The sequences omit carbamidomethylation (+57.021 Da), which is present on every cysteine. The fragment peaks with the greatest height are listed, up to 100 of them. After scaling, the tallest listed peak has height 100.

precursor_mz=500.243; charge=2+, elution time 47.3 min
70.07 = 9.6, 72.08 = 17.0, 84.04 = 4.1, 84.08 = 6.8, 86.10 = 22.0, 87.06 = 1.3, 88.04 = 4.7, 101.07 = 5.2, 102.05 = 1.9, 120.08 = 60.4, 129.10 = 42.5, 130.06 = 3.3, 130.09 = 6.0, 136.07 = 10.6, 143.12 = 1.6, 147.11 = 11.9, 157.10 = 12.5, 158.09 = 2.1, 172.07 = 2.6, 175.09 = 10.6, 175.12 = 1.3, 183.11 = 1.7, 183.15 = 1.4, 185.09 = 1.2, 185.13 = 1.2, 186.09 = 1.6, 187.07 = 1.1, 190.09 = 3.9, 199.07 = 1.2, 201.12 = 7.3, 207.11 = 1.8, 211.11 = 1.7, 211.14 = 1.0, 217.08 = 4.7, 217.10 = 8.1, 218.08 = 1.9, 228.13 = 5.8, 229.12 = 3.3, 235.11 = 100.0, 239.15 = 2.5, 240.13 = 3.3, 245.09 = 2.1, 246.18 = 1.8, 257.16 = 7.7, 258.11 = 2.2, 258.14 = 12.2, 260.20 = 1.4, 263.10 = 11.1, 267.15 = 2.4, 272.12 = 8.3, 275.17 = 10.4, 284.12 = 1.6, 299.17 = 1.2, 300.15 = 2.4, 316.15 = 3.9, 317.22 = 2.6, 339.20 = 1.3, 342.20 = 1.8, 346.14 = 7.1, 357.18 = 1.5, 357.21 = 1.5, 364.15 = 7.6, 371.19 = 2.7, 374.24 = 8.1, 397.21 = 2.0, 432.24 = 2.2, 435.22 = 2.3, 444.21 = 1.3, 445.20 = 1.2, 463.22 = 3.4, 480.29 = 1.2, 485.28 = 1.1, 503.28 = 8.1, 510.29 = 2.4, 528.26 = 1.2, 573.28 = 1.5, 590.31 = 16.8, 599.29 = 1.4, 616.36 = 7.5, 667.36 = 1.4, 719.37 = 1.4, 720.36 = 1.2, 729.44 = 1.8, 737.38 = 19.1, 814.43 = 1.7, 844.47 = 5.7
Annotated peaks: {"147.11": "y1 +K", "275.17": "y2 +Q", "374.24": "y3 +V", "503.28": "y4 +E", "590.31": "y5 +S", "737.38": "y6 +F", "263.10": "b2 +DF", "129.10": "y1-H2O", "130.09": "y1-NH3", "257.16": "y2-H2O", "258.14": "y2-NH3", "357.21": "y3-NH3", "573.28": "y5-NH3", "719.37": "y6-H2O", "720.36": "y6-NH3", "245.09": "b2-H2O", "88.04": "a1", "235.11": "a2", "199.07": "int SE-H2O", "201.12": "int EV-CO", "211.11": "int EV-H2O", "217.08": "int SE", "228.13": "int VQ", "229.12": "int EV", "316.15": "int SEV", "346.14": "int FSE-H2O", "364.15": "int FSE", "444.21": "int SEVQ", "463.22": "int FSEV", "72.08": "imm(V)", "84.04": "imm(E-H2O)", "84.08": "imm(K-NH3)", "101.07": "imm(Q)", "102.05": "imm(E)", "120.08": "imm(F)"}
Candidates:
  DFFSEVQK	almost certain
Molecular formula: C46H66N10O15
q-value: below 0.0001
Organism: Phaeodactylum tricornutum
Neutral mass: 998.471 Da

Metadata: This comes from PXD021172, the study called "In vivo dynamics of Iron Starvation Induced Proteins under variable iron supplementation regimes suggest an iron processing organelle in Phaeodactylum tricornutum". The sample was taken from Phaeodactylum tricornutum. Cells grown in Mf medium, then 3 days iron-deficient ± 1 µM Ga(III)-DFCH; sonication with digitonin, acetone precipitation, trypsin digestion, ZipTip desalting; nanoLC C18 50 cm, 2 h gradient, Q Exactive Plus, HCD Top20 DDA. Experimental condition: material: cells. Digestion enzyme: trypsin. The experiment used Q Exactive Plus as its mass spectrometer.